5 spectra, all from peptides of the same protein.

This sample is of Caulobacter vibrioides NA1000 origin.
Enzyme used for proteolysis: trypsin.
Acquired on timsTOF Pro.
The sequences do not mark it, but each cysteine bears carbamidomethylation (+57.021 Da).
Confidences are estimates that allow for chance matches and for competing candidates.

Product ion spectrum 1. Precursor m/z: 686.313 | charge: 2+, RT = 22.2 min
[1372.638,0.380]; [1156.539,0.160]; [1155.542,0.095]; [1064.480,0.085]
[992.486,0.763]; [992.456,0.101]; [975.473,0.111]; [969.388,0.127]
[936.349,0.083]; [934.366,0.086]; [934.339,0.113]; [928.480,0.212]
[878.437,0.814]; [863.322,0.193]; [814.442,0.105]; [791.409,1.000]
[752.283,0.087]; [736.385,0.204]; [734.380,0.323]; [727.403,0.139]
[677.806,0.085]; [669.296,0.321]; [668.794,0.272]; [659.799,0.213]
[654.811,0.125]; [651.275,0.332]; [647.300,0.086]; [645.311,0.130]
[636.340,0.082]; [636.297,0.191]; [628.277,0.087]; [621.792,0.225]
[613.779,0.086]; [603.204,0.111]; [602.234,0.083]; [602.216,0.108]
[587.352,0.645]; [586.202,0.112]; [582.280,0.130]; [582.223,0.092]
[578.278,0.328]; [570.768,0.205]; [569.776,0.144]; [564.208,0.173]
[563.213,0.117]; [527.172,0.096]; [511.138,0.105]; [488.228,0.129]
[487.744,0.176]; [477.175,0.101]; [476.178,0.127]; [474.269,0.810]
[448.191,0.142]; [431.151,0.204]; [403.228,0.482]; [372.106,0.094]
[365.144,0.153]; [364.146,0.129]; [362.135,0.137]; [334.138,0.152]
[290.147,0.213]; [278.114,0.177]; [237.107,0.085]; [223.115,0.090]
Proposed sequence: ESYNSGM(+15.99)IALDR (confidence 99%)
Interpreted peaks:
[1372.638,0.380] = unassigned; [1156.539,0.160] = unassigned; [1155.542,0.095] = y10; [1064.480,0.085] = b10-H2O
[992.486,0.763] = y9; [992.456,0.101] = unassigned; [975.473,0.111] = y9-NH3; [969.388,0.127] = b9
[936.349,0.083] = unassigned; [934.366,0.086] = unassigned; [934.339,0.113] = unassigned; [928.480,0.212] = y9-CH4SO
[878.437,0.814] = y8; [863.322,0.193] = unassigned; [814.442,0.105] = y8-CH4SO; [791.409,1.000] = y7
[752.283,0.087] = unassigned; [736.385,0.204] = unassigned; [734.380,0.323] = y6; [727.403,0.139] = unassigned
[677.806,0.085] = prec-NH3++; [669.296,0.321] = unassigned; [668.794,0.272] = unassigned; [659.799,0.213] = unassigned
[654.811,0.125] = unassigned; [651.275,0.332] = unassigned; [647.300,0.086] = unassigned; [645.311,0.130] = unassigned
[636.340,0.082] = unassigned; [636.297,0.191] = unassigned; [628.277,0.087] = unassigned; [621.792,0.225] = y11++
[613.779,0.086] = unassigned; [603.204,0.111] = unassigned; [602.234,0.083] = unassigned; [602.216,0.108] = unassigned
[587.352,0.645] = y5; [586.202,0.112] = unassigned; [582.280,0.130] = unassigned; [582.223,0.092] = unassigned
[578.278,0.328] = y10++; [570.768,0.205] = unassigned; [569.776,0.144] = unassigned; [564.208,0.173] = unassigned
[563.213,0.117] = b5-H2O; [527.172,0.096] = unassigned; [511.138,0.105] = unassigned; [488.228,0.129] = y9-NH3++
[487.744,0.176] = y9-H2O++; [477.175,0.101] = unassigned; [476.178,0.127] = b4-H2O; [474.269,0.810] = y4
[448.191,0.142] = unassigned; [431.151,0.204] = unassigned; [403.228,0.482] = y3; [372.106,0.094] = unassigned
[365.144,0.153] = SYN internal; [364.146,0.129] = unassigned; [362.135,0.137] = b3-H2O; [334.138,0.152] = unassigned
[290.147,0.213] = y2; [278.114,0.177] = YN internal; [237.107,0.085] = unassigned; [223.115,0.090] = unassigned

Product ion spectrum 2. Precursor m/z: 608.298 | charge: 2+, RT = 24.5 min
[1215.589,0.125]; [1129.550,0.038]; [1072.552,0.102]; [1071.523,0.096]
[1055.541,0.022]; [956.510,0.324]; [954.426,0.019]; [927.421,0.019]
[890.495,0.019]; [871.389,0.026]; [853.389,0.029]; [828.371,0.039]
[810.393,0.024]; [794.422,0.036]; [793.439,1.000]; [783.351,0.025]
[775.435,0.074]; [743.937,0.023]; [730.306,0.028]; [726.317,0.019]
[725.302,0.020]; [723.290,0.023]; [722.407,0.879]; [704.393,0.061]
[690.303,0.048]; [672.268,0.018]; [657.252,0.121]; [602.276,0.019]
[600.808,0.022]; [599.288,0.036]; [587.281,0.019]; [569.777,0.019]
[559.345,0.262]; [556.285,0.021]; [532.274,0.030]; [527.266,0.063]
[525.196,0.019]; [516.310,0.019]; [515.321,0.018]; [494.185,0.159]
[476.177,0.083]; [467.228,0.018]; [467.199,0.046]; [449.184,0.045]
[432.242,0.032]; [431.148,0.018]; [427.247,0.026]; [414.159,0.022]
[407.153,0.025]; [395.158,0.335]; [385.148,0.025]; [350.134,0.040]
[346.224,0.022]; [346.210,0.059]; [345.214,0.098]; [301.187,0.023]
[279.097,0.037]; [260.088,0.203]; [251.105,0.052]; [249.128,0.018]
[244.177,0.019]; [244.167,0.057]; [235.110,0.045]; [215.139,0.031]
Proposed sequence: SGDYAYTLTPK (confidence 99%)
Interpreted peaks:
[1215.589,0.125] = prec; [1129.550,0.038] = unassigned; [1072.552,0.102] = unassigned; [1071.523,0.096] = y9
[1055.541,0.022] = unassigned; [956.510,0.324] = y8; [954.426,0.019] = b9-H2O; [927.421,0.019] = unassigned
[890.495,0.019] = unassigned; [871.389,0.026] = b8; [853.389,0.029] = unassigned; [828.371,0.039] = unassigned
[810.393,0.024] = unassigned; [794.422,0.036] = unassigned; [793.439,1.000] = y7; [783.351,0.025] = unassigned
[775.435,0.074] = y7-H2O; [743.937,0.023] = unassigned; [730.306,0.028] = unassigned; [726.317,0.019] = unassigned
[725.302,0.020] = unassigned; [723.290,0.023] = unassigned; [722.407,0.879] = y6; [704.393,0.061] = y6-H2O
[690.303,0.048] = unassigned; [672.268,0.018] = unassigned; [657.252,0.121] = b6; [602.276,0.019] = unassigned
[600.808,0.022] = unassigned; [599.288,0.036] = prec-H2O++; [587.281,0.019] = unassigned; [569.777,0.019] = unassigned
[559.345,0.262] = y5; [556.285,0.021] = unassigned; [532.274,0.030] = unassigned; [527.266,0.063] = y9-H2O++
[525.196,0.019] = unassigned; [516.310,0.019] = unassigned; [515.321,0.018] = unassigned; [494.185,0.159] = b5
[476.177,0.083] = b5-H2O; [467.228,0.018] = unassigned; [467.199,0.046] = unassigned; [449.184,0.045] = unassigned
[432.242,0.032] = unassigned; [431.148,0.018] = unassigned; [427.247,0.026] = unassigned; [414.159,0.022] = unassigned
[407.153,0.025] = unassigned; [395.158,0.335] = unassigned; [385.148,0.025] = unassigned; [350.134,0.040] = DYA internal
[346.224,0.022] = unassigned; [346.210,0.059] = unassigned; [345.214,0.098] = y3; [301.187,0.023] = unassigned
[279.097,0.037] = DY internal; [260.088,0.203] = b3; [251.105,0.052] = unassigned; [249.128,0.018] = unassigned
[244.177,0.019] = unassigned; [244.167,0.057] = y2; [235.110,0.045] = YA internal; [215.139,0.031] = TL internal

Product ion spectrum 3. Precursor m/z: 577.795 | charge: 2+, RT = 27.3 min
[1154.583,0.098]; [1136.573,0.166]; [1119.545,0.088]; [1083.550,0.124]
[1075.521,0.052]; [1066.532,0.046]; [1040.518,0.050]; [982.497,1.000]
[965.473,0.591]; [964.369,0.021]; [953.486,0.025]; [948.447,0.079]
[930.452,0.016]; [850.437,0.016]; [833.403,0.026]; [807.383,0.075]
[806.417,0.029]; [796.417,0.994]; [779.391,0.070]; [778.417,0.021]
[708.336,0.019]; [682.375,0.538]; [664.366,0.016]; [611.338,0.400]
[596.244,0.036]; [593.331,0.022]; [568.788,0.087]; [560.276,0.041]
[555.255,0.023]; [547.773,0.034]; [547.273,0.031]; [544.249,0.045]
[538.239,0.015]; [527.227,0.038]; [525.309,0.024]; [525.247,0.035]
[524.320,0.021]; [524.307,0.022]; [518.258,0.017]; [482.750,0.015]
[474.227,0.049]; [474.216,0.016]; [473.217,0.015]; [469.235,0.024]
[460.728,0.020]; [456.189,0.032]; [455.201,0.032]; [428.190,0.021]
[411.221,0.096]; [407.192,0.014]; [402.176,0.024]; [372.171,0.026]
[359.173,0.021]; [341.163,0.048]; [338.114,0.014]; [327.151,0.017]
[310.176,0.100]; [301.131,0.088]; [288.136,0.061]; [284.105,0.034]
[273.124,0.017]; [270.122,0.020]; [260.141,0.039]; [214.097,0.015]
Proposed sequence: ATWNASLTYK (confidence 99%)
Interpreted peaks:
[1154.583,0.098] = prec; [1136.573,0.166] = unassigned; [1119.545,0.088] = unassigned; [1083.550,0.124] = y9
[1075.521,0.052] = unassigned; [1066.532,0.046] = unassigned; [1040.518,0.050] = unassigned; [982.497,1.000] = y8
[965.473,0.591] = y8-NH3; [964.369,0.021] = unassigned; [953.486,0.025] = unassigned; [948.447,0.079] = unassigned
[930.452,0.016] = unassigned; [850.437,0.016] = unassigned; [833.403,0.026] = unassigned; [807.383,0.075] = unassigned
[806.417,0.029] = unassigned; [796.417,0.994] = y7; [779.391,0.070] = y7-NH3; [778.417,0.021] = unassigned
[708.336,0.019] = unassigned; [682.375,0.538] = y6; [664.366,0.016] = y6-H2O; [611.338,0.400] = y5
[596.244,0.036] = unassigned; [593.331,0.022] = y5-H2O; [568.788,0.087] = prec-H2O++; [560.276,0.041] = unassigned
[555.255,0.023] = unassigned; [547.773,0.034] = unassigned; [547.273,0.031] = unassigned; [544.249,0.045] = b5
[538.239,0.015] = unassigned; [527.227,0.038] = b5-NH3; [525.309,0.024] = unassigned; [525.247,0.035] = unassigned
[524.320,0.021] = unassigned; [524.307,0.022] = y4; [518.258,0.017] = unassigned; [482.750,0.015] = y8-H2O++
[474.227,0.049] = unassigned; [474.216,0.016] = unassigned; [473.217,0.015] = b4; [469.235,0.024] = unassigned
[460.728,0.020] = unassigned; [456.189,0.032] = b4-NH3; [455.201,0.032] = b4-H2O; [428.190,0.021] = unassigned
[411.221,0.096] = y3; [407.192,0.014] = unassigned; [402.176,0.024] = TWN internal; [372.171,0.026] = unassigned
[359.173,0.021] = b3; [341.163,0.048] = b3-H2O; [338.114,0.014] = unassigned; [327.151,0.017] = unassigned
[310.176,0.100] = y2; [301.131,0.088] = WN internal; [288.136,0.061] = TW internal; [284.105,0.034] = unassigned
[273.124,0.017] = unassigned; [270.122,0.020] = TW-H2O internal; [260.141,0.039] = unassigned; [214.097,0.015] = unassigned

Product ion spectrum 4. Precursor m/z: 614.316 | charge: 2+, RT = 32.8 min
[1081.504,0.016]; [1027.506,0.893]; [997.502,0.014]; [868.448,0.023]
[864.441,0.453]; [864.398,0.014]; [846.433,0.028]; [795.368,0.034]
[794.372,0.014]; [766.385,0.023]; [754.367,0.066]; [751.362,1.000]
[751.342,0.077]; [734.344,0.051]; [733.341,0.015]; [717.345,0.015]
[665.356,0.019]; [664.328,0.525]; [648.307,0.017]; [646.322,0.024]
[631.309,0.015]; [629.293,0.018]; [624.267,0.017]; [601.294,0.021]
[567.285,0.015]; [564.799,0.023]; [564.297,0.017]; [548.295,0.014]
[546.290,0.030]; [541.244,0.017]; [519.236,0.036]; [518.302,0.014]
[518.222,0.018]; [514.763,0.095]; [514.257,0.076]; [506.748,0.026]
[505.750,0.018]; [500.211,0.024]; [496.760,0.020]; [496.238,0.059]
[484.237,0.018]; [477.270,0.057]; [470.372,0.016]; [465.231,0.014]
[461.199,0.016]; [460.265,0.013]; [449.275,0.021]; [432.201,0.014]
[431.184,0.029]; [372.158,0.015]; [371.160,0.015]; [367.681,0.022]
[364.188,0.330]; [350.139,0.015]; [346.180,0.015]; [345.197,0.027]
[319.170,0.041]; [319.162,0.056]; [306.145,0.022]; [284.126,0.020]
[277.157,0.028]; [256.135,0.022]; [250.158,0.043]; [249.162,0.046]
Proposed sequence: TVYISPADFSK (confidence 99%)
Interpreted peaks:
[1081.504,0.016] = b10; [1027.506,0.893] = y9; [997.502,0.014] = unassigned; [868.448,0.023] = unassigned
[864.441,0.453] = y8; [864.398,0.014] = unassigned; [846.433,0.028] = y8-H2O; [795.368,0.034] = unassigned
[794.372,0.014] = unassigned; [766.385,0.023] = unassigned; [754.367,0.066] = unassigned; [751.362,1.000] = y7
[751.342,0.077] = unassigned; [734.344,0.051] = y7-NH3; [733.341,0.015] = y7-H2O; [717.345,0.015] = unassigned
[665.356,0.019] = unassigned; [664.328,0.525] = y6; [648.307,0.017] = unassigned; [646.322,0.024] = y6-H2O
[631.309,0.015] = unassigned; [629.293,0.018] = unassigned; [624.267,0.017] = unassigned; [601.294,0.021] = unassigned
[567.285,0.015] = y5; [564.799,0.023] = unassigned; [564.297,0.017] = b5; [548.295,0.014] = unassigned
[546.290,0.030] = b5-H2O; [541.244,0.017] = unassigned; [519.236,0.036] = unassigned; [518.302,0.014] = unassigned
[518.222,0.018] = PADFS internal; [514.763,0.095] = y9++ iso1; [514.257,0.076] = y9++; [506.748,0.026] = unassigned
[505.750,0.018] = y9-NH3++; [500.211,0.024] = unassigned; [496.760,0.020] = unassigned; [496.238,0.059] = y4
[484.237,0.018] = unassigned; [477.270,0.057] = b4; [470.372,0.016] = unassigned; [465.231,0.014] = unassigned
[461.199,0.016] = unassigned; [460.265,0.013] = unassigned; [449.275,0.021] = a4; [432.201,0.014] = unassigned
[431.184,0.029] = unassigned; [372.158,0.015] = unassigned; [371.160,0.015] = unassigned; [367.681,0.022] = unassigned
[364.188,0.330] = b3; [350.139,0.015] = unassigned; [346.180,0.015] = b3-H2O; [345.197,0.027] = unassigned
[319.170,0.041] = unassigned; [319.162,0.056] = unassigned; [306.145,0.022] = unassigned; [284.126,0.020] = PAD internal
[277.157,0.028] = unassigned; [256.135,0.022] = unassigned; [250.158,0.043] = unassigned; [249.162,0.046] = unassigned

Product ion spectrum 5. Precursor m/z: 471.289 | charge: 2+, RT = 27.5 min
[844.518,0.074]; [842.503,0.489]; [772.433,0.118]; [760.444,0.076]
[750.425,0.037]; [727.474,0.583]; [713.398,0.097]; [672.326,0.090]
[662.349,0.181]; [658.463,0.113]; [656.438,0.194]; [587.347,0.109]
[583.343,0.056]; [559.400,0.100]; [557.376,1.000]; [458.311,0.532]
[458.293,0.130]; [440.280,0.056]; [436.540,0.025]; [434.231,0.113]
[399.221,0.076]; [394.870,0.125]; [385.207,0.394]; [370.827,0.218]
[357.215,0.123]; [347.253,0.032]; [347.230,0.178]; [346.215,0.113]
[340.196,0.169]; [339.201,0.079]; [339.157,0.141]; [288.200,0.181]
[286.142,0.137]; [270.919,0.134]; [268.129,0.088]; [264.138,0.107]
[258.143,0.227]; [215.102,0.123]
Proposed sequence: VDAVVIVAR (confidence 99%)
Interpreted peaks:
[844.518,0.074] = unassigned; [842.503,0.489] = y8; [772.433,0.118] = unassigned; [760.444,0.076] = unassigned
[750.425,0.037] = unassigned; [727.474,0.583] = y7; [713.398,0.097] = unassigned; [672.326,0.090] = unassigned
[662.349,0.181] = unassigned; [658.463,0.113] = unassigned; [656.438,0.194] = y6; [587.347,0.109] = unassigned
[583.343,0.056] = unassigned; [559.400,0.100] = unassigned; [557.376,1.000] = y5; [458.311,0.532] = y4
[458.293,0.130] = unassigned; [440.280,0.056] = unassigned; [436.540,0.025] = unassigned; [434.231,0.113] = unassigned
[399.221,0.076] = unassigned; [394.870,0.125] = unassigned; [385.207,0.394] = b4; [370.827,0.218] = unassigned
[357.215,0.123] = a4; [347.253,0.032] = unassigned; [347.230,0.178] = unassigned; [346.215,0.113] = unassigned
[340.196,0.169] = unassigned; [339.201,0.079] = unassigned; [339.157,0.141] = unassigned; [288.200,0.181] = unassigned
[286.142,0.137] = b3; [270.919,0.134] = unassigned; [268.129,0.088] = b3-H2O; [264.138,0.107] = unassigned
[258.143,0.227] = a3; [215.102,0.123] = b2

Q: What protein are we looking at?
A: TonB dependent receptor (CCNA_02743, A0A0H3C9W4).

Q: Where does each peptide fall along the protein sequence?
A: VDAVVIVAR (36-44), TVYISPADFSK (341-351), ESYNSGMIALDR (433-444), ATWNASLTYK (532-541), SGDYAYTLTPK (691-701).

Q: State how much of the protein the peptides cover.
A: In residues: 53 of 802, or 7%.